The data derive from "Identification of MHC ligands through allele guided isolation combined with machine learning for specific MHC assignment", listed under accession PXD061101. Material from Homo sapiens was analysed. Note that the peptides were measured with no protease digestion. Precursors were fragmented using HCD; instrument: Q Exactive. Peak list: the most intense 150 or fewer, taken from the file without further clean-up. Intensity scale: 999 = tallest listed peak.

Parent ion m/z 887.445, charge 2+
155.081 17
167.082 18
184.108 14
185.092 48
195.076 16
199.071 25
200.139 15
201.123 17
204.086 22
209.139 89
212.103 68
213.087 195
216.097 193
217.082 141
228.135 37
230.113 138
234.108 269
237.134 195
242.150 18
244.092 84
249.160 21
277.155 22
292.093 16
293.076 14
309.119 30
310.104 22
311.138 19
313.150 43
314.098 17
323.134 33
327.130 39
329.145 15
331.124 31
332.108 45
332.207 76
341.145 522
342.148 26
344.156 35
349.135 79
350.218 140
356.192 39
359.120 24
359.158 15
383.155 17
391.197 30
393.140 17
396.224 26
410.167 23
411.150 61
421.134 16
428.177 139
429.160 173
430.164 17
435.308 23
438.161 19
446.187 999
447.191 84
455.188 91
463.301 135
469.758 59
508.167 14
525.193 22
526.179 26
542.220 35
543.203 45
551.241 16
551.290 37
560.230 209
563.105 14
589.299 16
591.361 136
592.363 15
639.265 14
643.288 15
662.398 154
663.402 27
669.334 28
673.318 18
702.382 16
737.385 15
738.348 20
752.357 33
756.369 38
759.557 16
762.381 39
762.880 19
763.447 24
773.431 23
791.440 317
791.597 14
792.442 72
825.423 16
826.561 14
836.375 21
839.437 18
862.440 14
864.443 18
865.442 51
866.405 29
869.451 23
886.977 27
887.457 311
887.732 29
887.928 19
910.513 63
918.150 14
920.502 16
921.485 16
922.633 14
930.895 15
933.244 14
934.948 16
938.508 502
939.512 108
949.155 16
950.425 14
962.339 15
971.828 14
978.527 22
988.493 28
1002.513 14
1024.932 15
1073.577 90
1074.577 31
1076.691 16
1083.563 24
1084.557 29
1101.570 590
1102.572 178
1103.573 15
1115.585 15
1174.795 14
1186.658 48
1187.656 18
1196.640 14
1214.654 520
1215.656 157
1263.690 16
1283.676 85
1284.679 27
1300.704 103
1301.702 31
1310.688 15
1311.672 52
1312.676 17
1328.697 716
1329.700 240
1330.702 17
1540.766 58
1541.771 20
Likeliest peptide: HVIIQAEFYLNPDQS
Conf.: 0.99
Cleavages seen: 12 of 14
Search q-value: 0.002
From protein: HLA class II histocompatibility antigen, DR alpha chain (HLA-DRA, P01903)
Neutral mass: 1772.875 Da
Fragment annotation: internal NP-CO at 184.108; internal PD-CO at 185.092; internal LN-CO at 200.139; a2+ at 209.139; internal NP at 212.103; internal PD at 213.087; y2-H2O+ at 216.097; y2-NH3+ at 217.082; internal LN at 228.135; y2+ at 234.108; b2+ at 237.134; internal IQ at 242.150; internal DQ at 244.092; internal YL-CO at 249.160; internal YL at 277.155; internal FY at 311.138; internal NPD at 327.130; internal QAE at 329.145; y3-H2O+ at 331.124; y3-NH3+ at 332.108; b3-H2O+ at 332.207; internal PDQ at 341.145; internal PDQ iso1 at 342.148; y3+ at 349.135; b3+ at 350.218; internal YLN at 391.197; b7++ at 396.224; y4-H2O+ at 428.177; y4-NH3+ at 429.160; y4-NH3+ iso1 at 430.164; a4+ at 435.308; y4+ at 446.187; y4+ iso1 at 447.191; internal NPDQ at 455.188; b4+ at 463.301; b8++ at 469.758; y5-H2O+ at 542.220; y5-NH3+ at 543.203; b9++ at 551.290; y5+ at 560.230; b5+ at 591.361; b5+ iso1 at 592.363; b6+ at 662.398; b6+ iso1 at 663.402; y6+ at 673.318; b13-NH3++ at 762.381; b13-NH3++ iso1 at 762.880; a7+ at 763.447; b7-H2O+ at 773.431; b7+ at 791.440; b7+ iso1 at 792.442; y7+ at 836.375; a8+ at 910.513; b8-H2O+ at 920.502; b8-NH3+ at 921.485; b8+ at 938.508; b8+ iso1 at 939.512; a9+ at 1073.577; a9+ iso1 at 1074.577; b9-H2O+ at 1083.563; b9-H2O+ iso1 at 1084.557; b9+ at 1101.570; b9+ iso1 at 1102.572; b9+ iso2 at 1103.573; a10+ at 1186.658; a10+ iso1 at 1187.656; b10-H2O+ at 1196.640; b10+ at 1214.654; b10+ iso1 at 1215.656; a11+ at 1300.704; a11+ iso1 at 1301.702; b11-H2O+ at 1310.688; b11-NH3+ at 1311.672; b11-NH3+ iso1 at 1312.676; b11+ at 1328.697; b11+ iso1 at 1329.700; b11+ iso2 at 1330.702; b13+ at 1540.766; b13+ iso1 at 1541.771